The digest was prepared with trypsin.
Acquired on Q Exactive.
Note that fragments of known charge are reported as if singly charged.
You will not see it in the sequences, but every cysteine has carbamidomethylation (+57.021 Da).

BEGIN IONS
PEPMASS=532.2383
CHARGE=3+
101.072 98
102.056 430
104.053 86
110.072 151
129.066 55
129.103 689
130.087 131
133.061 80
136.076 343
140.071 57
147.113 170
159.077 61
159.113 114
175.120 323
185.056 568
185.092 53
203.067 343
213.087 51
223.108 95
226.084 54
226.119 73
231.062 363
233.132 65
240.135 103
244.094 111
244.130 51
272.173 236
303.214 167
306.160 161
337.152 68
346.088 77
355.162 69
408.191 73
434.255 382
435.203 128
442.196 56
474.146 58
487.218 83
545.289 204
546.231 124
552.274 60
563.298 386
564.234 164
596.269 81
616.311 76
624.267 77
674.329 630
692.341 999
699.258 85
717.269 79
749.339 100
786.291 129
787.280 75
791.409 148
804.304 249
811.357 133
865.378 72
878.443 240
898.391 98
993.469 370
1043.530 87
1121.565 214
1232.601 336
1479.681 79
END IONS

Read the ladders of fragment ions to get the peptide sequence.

Converting the precursor at m/z 532.2383 (3+) to neutral mass gives 1593.693 Da.

y series, reading in from the C-terminus, initial value water plus a proton (19.018):
y1 147.113: +128.095 = K
y2 303.214: +156.101 = R
y3 434.255: +131.041 = M
y4 563.298: +129.043 = E
y5 692.341: +129.043 = E
y6 791.409: +99.068 = V
y7 878.443: +87.034 = S
y8 993.469: +115.026 = D
y9 1121.565: +128.096 = K
y ion 1479.681: +358.116 = a gap, not read here
Whole peptide (MH+) minus the last y ion: 115.02 = D

b series, read from the N-terminus, beginning at a proton (1.007):
b2 231.062: +230.055 = a gap consistent with D + D
b3 346.088: +115.026 = D
b4 474.146: +128.058 = Q
b6 717.269: +243.123 = tentatively D + K, or R + S, order unknown
b7 804.304: +87.035 = S

Across the two ladders, b 231.062 to the complement of y 1479.681: 115.04 = D

The matching sequence is DDDQKDSVEEMRK, which has a calculated mass of 1593.694 Da.

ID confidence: 99%
Annotated peaks:
mz,ion
101.072,immonium Q
102.056,immonium E
104.053,immonium M
129.103,y1-H2O
130.087,y1-NH3
147.113,y1
203.067,a2
231.062,b2
244.094,internal DQ
244.130,internal KD
303.214,y2
346.088,b3
434.255,y3
474.146,b4
487.218,internal DDQK
545.289,y4-H2O
546.231,internal EEMR
563.298,y4
616.311,y10-H2O^2
674.329,y5-H2O
692.341,y5
699.258,b6-H2O
717.269,b6
786.291,b7-H2O
787.280,b7-NH3
791.409,y6
804.304,b7
878.443,y7
993.469,y8
1121.565,y9
1232.601,y10-NH3
1479.681,y12